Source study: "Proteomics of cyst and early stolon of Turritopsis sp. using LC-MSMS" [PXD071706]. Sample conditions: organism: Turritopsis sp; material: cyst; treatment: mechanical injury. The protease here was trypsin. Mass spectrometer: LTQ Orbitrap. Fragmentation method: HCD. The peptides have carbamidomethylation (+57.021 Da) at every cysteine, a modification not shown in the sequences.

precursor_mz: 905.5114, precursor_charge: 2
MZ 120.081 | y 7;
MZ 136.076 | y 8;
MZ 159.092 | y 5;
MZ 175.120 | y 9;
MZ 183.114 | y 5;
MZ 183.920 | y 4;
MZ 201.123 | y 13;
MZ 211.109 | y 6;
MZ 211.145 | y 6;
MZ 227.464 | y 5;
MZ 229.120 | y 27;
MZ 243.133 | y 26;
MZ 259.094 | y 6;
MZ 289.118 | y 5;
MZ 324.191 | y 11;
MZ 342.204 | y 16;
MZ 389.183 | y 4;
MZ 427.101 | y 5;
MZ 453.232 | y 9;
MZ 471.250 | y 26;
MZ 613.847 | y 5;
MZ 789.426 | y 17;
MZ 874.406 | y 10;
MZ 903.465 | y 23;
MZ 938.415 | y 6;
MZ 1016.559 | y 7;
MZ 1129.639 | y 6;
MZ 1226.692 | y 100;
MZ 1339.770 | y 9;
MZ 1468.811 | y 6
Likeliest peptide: EVIELPLINPELFQR (uncertain, 50%) / EVIELPLLNPELFQR (uncertain, 50%)
Explained peaks, assuming the first:
ion	m/z
y1	175.12
y6	789.43
y7	903.47
y8	1016.56
y9	1129.64
y10	1226.69
y10++	613.85
y11	1339.77
y12	1468.81
b2	229.12
b3	342.20
b4	471.25
b2-H2O	211.11
b3-H2O	324.19
b4-H2O	453.23
a2	201.12
int. LP	211.15
int. IE	243.13
Imm-F	120.08